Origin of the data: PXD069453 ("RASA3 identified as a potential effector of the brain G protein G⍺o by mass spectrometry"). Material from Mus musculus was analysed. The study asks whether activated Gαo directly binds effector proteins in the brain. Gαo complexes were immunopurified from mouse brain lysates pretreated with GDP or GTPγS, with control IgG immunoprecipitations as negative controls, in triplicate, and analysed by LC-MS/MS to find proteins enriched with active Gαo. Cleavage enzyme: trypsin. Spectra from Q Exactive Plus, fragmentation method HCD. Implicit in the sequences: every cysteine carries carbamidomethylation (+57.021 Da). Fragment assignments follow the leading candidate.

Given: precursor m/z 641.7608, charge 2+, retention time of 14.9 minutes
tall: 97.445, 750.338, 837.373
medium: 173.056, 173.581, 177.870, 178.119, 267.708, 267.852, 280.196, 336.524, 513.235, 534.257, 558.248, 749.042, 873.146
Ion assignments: 534.257 y6, 750.338 y8, 837.373 y9
Likeliest peptide: SGDGESSEGGSSAR (0.60)